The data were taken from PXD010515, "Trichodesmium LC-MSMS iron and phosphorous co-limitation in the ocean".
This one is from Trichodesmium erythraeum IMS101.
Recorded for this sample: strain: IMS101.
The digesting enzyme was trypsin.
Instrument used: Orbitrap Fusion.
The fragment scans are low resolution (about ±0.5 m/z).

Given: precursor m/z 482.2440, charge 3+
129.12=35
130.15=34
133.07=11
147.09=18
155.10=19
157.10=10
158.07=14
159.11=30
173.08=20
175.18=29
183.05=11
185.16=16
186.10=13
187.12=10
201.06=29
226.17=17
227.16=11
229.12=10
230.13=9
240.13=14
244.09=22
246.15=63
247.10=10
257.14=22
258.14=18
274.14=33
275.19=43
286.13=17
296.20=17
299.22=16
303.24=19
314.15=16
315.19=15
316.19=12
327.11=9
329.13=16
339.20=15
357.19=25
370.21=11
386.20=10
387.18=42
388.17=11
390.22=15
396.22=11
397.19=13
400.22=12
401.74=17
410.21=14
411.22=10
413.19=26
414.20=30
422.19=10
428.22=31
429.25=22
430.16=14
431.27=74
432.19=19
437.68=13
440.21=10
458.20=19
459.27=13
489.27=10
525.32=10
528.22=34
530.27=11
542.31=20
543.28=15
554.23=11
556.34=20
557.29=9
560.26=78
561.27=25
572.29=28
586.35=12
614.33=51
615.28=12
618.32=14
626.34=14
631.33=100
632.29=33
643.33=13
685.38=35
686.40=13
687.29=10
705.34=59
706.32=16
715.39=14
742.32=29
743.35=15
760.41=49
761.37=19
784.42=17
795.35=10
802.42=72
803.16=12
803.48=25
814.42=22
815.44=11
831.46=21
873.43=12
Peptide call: KDIAWAEAEQQR
P(correct): 99%
Next best: none
Mods: none; Calculated monoisotopic mass: 1443.7106 Da; Explained intensity: 39%; Backbone bonds with an ion: 10 of 11; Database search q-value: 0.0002; Protein match: Glycosyl transferase, family 9 (Tery_0610, Q118M0); Protein positions: 154-165; Species: Trichodesmium erythraeum; Measured neutral mass: 1443.710 Da; Residues the ladder does not order: K1-D2
Fragment annotation:
175.18: y1
303.24: y2
431.27: y3
560.26: y4
631.33: y5
760.41: y6
831.46: y7
244.09: b2
357.19: b3
428.22: b4
614.33: b5
685.38: b6
814.42: b7
157.10: y1-H2O
158.07: y1-NH3
286.13: y2-NH3
413.19: y3-H2O
542.31: y4-H2O
226.17: b2-H2O
339.20: b3-H2O
410.21: b4-H2O
159.11: W immonium
432.19: y3 iso1
561.27: y4 iso1
615.28: b5 iso1
632.29: y5 iso1
686.40: b6 iso1
761.37: y6 iso1
815.44: b7 iso1